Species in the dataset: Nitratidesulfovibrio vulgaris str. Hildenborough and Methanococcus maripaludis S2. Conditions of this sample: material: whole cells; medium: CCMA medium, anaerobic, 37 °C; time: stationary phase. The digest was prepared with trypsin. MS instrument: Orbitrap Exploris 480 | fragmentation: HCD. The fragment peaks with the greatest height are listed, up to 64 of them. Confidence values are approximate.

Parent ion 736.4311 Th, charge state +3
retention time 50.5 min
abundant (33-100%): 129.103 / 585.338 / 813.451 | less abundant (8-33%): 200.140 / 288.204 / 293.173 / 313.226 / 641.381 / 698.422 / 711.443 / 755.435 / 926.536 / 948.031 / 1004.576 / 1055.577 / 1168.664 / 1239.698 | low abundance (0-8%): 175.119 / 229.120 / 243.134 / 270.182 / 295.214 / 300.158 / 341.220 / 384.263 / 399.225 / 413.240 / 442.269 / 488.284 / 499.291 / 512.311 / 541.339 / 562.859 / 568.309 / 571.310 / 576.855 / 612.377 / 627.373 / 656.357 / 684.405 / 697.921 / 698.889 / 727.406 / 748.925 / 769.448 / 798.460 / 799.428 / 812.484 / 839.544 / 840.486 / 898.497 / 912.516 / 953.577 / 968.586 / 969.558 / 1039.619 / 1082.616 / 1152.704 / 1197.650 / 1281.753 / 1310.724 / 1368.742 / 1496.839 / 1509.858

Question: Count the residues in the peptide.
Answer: Number of residues: 20.

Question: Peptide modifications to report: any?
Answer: Negative.

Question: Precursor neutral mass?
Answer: 2206.271 Da; that is (m/z − 1.00728) times 3.

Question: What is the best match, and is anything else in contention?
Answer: AKLADLVKEALELDIPAELR
Confidence: 99%

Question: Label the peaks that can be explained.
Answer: y1 at 175.119, y2 at 288.204, y4 at 488.284, y5 at 585.338, y5(2+) at 293.173, y6 at 698.422, y7 at 813.451, y8 at 926.536, y9 at 1055.577, y10 at 1168.664, y11 at 1239.698, y12 at 1368.742, y13 at 1496.839, y13(2+) at 748.925, y14(2+) at 798.460, y16(2+) at 912.516, y17(2+) at 948.031, y18(2+) at 1004.576, b2 at 200.140, b3 at 313.226, b4 at 384.263, b5 at 499.291, b6 at 612.377, b7 at 711.443, b8 at 839.544, b9 at 968.586, b10 at 1039.619, b11 at 1152.704, b11(2+) at 576.855, b12 at 1281.753, b12(2+) at 641.381, b13(2+) at 697.921, b14 at 1509.858, b14(2+) at 755.435, y5-NH3 at 568.309, b3-H2O at 295.214, int DL at 229.120, int LE at 243.134, int LAD at 300.158, int ADLV at 399.225, int LADL at 413.240, int KEAL at 442.269

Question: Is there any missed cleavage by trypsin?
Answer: Total missed: 2 (after K2 and K8).

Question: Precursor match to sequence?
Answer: Expected m/z 736.4264; deviation +6.4 ppm.

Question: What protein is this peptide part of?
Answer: Pyruvate:ferredoxin oxidoreductase (poR, Q726T1, Nitratidesulfovibrio vulgaris), residues 888 to 907.